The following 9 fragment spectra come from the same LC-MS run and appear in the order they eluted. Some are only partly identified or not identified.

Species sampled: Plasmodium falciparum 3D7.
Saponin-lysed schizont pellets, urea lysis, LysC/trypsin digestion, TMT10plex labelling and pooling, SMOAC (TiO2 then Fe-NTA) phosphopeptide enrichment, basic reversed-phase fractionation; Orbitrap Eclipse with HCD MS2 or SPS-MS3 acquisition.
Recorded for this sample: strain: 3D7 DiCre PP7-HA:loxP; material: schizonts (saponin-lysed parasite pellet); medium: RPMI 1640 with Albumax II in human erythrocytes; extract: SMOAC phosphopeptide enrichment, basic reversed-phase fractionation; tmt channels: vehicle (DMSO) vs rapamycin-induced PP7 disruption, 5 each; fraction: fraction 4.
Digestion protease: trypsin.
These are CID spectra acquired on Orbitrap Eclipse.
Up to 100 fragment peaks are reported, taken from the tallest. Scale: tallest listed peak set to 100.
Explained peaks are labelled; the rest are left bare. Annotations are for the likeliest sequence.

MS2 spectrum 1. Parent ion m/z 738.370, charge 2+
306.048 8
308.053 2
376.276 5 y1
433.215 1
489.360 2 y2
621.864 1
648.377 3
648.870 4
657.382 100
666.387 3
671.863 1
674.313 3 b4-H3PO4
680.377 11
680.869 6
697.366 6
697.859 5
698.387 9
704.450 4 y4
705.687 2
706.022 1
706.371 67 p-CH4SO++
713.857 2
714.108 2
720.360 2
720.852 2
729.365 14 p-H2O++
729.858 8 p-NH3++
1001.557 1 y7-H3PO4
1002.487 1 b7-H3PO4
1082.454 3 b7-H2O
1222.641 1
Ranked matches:
- [TMT6plex]-M[Oxidation]NNS[Phospho]NTIK[TMT6plex] | 90%
Molecular formula: C52[13C]8H105N14[15N]2O22PS
Share of listed intensity explained: 38%
Source protein: Protein HIRA (PF3D7_0501800, Q8I482)
Protein's organism: Plasmodium falciparum

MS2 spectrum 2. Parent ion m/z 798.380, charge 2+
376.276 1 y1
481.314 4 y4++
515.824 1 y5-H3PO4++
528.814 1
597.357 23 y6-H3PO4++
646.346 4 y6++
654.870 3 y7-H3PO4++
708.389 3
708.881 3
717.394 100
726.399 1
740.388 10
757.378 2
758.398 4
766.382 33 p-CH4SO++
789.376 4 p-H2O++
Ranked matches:
- [Acetyl]-M[Oxidation]DYS[Phospho]NNK[TMT6plex]K[TMT6plex] | 99%
Molecular formula: C59[13C]8H109N14[15N]2O24PS
Share of listed intensity explained: 37%
Source protein: Serine/threonine protein kinase, putative (PF3D7_1145200, Q8IHR5)
Protein's organism: Plasmodium falciparum

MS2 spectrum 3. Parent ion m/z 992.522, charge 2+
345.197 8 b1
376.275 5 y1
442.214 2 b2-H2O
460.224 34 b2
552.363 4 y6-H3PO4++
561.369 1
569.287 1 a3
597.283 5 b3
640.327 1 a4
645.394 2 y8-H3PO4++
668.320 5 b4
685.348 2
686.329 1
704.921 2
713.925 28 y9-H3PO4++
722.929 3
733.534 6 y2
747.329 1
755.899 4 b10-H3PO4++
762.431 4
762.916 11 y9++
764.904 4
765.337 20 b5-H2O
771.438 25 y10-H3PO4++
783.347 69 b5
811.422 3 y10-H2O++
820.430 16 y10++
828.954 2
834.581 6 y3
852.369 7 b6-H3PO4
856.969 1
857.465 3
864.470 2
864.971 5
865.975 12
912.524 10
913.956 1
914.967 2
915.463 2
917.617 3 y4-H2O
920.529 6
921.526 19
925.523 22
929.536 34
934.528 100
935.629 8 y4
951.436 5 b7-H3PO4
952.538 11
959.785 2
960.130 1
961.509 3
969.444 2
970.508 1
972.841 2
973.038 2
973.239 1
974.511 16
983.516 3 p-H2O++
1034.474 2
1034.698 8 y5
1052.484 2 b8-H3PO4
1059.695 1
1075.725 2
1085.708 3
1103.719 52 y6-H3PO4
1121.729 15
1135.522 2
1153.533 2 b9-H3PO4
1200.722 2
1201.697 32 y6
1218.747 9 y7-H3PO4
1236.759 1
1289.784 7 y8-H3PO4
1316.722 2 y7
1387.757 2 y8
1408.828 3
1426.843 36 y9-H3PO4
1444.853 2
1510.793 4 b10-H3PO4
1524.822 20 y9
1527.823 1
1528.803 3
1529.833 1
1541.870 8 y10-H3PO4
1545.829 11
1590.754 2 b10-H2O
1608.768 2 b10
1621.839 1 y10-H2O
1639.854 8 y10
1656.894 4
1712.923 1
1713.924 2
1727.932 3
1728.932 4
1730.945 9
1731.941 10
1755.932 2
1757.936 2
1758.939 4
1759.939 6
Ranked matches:
- [TMT6plex]-DDHADS[Phospho]VTTK[TMT6plex]K[TMT6plex] | 99%
Molecular formula: C73[13C]12H142N18[15N]3O30P
Share of listed intensity explained: 56%
Source protein: RNA-binding protein, putative (PF3D7_1110400, Q8IIQ7)
Protein's organism: Plasmodium falciparum

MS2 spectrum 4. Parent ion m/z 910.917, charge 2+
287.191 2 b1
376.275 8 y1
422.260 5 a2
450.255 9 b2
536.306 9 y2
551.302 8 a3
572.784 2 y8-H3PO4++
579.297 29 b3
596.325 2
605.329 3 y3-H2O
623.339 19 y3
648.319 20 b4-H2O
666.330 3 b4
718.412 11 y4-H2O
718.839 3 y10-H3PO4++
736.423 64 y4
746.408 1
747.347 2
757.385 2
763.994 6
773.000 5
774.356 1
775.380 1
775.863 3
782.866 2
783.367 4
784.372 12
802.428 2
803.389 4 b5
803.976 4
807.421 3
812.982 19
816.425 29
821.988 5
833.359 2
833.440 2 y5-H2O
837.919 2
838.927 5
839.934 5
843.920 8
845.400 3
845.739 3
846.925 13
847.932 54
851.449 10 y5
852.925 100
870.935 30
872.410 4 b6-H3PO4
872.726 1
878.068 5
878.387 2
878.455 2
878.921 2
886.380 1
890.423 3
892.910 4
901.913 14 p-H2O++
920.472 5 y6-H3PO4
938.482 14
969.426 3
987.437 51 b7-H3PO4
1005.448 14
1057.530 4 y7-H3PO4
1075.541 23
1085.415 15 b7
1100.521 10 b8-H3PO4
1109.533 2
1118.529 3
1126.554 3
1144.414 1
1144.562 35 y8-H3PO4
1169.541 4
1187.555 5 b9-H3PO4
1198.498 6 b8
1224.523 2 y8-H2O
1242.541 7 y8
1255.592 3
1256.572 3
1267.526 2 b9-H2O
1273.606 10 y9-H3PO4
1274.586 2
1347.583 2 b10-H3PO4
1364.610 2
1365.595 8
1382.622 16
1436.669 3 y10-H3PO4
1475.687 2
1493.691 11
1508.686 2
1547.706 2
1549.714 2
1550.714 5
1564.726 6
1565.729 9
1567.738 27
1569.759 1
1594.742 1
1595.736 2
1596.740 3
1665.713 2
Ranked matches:
- [TMT6plex]-GYESHS[Phospho]DISC[Carbamidomethyl]K[TMT6plex] | 55%
- [TMT6plex]-GYES[Phospho]HSDISC[Carbamidomethyl]K[TMT6plex] | 40%
Localization is not certain.
Source protein: Sox C-terminal domain-containing protein (PF3D7_1138000, Q8IHY4)
Protein's organism: Plasmodium falciparum

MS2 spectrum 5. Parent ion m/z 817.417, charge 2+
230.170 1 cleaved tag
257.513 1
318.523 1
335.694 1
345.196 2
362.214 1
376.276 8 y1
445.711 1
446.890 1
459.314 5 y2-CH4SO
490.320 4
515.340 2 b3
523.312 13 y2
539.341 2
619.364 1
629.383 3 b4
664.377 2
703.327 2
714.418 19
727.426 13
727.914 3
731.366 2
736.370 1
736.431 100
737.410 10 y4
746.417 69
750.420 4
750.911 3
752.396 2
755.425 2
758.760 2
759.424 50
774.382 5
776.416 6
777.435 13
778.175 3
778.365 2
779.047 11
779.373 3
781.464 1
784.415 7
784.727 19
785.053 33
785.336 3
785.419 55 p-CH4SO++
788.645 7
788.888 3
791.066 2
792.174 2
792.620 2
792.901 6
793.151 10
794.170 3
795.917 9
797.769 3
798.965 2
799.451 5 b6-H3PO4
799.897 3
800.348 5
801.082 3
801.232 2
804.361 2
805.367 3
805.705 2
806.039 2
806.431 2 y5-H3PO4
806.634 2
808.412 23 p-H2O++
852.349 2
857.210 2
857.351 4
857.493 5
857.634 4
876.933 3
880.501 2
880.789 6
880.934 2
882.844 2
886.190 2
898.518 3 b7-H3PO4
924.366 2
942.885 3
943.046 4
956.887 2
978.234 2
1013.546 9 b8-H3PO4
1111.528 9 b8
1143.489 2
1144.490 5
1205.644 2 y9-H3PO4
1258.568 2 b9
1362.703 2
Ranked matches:
- [TMT6plex]-TALNTS[Phospho]VDM[Oxidation]K[TMT6plex] | 55%
- [TMT6plex]-TALNT[Phospho]SVDM[Oxidation]K[TMT6plex] | 35%
Localization is not certain.
Source protein: Uncharacterized protein (PF3D7_1036900, A0A143ZYL5)
Protein's organism: Plasmodium falciparum

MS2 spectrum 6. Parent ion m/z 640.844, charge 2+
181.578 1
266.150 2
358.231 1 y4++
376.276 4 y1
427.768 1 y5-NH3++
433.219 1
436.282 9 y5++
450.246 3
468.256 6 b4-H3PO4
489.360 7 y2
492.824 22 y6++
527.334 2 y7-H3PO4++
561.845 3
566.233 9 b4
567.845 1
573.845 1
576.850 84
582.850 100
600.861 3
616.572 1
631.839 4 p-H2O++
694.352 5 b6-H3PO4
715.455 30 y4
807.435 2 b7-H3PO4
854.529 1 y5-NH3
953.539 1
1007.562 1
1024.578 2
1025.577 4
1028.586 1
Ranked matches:
- [Acetyl]-SS[Phospho]IRPELK[TMT6plex] | 95%
Molecular formula: C50[13C]4H95N13[15N]O19P
Share of listed intensity explained: 33%
Source protein: Protein CINCH (PF3D7_0407800, Q9U0K8)
Protein's organism: Plasmodium falciparum

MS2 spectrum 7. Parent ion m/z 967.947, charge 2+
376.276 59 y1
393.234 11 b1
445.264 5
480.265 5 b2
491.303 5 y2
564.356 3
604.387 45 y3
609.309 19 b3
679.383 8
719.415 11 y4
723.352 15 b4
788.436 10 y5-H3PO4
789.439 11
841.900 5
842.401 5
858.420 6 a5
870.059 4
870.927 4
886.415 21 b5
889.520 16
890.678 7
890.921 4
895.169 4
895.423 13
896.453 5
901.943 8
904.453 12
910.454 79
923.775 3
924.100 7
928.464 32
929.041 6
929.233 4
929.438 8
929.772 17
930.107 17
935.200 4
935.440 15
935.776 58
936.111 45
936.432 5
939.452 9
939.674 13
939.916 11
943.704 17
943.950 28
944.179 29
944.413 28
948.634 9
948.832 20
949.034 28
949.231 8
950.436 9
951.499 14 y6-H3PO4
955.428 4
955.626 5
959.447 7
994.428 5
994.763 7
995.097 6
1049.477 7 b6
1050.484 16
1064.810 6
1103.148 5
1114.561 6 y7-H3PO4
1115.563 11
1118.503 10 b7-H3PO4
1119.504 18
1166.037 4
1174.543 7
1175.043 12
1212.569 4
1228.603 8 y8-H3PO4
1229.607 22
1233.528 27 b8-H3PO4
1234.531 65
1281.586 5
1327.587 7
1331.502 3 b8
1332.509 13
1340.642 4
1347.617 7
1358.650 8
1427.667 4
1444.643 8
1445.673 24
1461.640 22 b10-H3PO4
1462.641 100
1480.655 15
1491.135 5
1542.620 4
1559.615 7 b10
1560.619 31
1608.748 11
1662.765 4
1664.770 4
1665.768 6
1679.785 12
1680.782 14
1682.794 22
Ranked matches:
- [TMT6plex]-YSENYYS[Phospho]DIDK[TMT6plex] | 99%
Molecular formula: C78[13C]8H126N15[15N]2O31P
Share of listed intensity explained: 22%
Source protein: Chorein N-terminal domain-containing protein (PF3D7_0522400, C0H4F8)
Protein's organism: Plasmodium falciparum

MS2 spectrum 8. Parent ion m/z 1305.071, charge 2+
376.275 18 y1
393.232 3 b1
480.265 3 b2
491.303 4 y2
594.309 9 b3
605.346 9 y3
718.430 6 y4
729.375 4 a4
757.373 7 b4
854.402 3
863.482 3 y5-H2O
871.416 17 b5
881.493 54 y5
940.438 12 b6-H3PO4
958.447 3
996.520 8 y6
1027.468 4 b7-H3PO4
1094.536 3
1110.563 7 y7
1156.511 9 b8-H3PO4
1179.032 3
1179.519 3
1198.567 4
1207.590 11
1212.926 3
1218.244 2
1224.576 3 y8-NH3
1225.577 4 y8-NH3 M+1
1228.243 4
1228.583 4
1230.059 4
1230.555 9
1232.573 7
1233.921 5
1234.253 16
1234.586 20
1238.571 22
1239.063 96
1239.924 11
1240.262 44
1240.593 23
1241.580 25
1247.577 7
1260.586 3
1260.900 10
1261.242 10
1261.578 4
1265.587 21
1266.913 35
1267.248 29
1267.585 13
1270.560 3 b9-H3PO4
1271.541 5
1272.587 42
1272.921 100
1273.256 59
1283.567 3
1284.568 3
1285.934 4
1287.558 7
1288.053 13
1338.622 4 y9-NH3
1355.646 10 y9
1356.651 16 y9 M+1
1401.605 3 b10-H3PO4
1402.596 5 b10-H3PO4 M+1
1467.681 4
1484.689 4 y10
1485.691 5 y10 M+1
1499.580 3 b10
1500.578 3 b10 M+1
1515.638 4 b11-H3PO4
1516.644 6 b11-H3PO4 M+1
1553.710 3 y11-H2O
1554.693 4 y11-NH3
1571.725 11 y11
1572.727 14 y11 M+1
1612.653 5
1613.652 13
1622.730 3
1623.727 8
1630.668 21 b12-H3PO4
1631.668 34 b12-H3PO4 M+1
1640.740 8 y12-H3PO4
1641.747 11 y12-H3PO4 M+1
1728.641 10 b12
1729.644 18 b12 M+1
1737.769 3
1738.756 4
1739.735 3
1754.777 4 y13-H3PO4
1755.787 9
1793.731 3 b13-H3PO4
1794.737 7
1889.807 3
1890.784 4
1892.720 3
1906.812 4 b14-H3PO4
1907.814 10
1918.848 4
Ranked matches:
- [TMT6plex]-YSNYNS[Phospho]SENMNDYINDK[TMT6plex] | 55%
- [TMT6plex]-YSNYNSS[Phospho]ENMNDYINDK[TMT6plex] | 40%
Localization is not certain.
Source protein: Maspardin (PF3D7_1441600, Q8IL54)
Protein's organism: Plasmodium falciparum

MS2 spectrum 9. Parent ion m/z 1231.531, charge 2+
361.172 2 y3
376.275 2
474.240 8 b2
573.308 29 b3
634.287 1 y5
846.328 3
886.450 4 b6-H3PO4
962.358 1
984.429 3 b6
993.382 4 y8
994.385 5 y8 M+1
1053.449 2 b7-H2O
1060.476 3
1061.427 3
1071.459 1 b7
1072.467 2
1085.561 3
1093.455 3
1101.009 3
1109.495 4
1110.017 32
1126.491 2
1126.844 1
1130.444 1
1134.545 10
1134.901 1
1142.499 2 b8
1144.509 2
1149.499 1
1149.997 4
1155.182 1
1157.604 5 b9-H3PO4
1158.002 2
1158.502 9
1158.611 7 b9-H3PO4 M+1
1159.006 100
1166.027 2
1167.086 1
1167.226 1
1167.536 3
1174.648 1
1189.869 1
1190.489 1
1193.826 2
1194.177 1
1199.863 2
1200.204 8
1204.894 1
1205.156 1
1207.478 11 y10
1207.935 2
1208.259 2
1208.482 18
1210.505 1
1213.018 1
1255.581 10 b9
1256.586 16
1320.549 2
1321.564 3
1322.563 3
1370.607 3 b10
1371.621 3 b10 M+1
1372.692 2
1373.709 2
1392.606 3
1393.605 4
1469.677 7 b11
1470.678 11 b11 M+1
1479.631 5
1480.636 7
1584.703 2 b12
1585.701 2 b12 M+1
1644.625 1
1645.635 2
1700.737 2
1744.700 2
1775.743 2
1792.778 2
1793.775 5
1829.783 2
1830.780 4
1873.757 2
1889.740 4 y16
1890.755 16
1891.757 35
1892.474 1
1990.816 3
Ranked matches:
- [TMT6plex]-EDVPS[Phospho]FSAIDVDDEC[Carbamidomethyl]INVE | 98%
Molecular formula: C98[13C]4H158N22[15N]O43PS
Share of listed intensity explained: 25%
Source protein: Exportin-1, putative (PF3D7_0302900, O77312)
Protein's organism: Plasmodium falciparum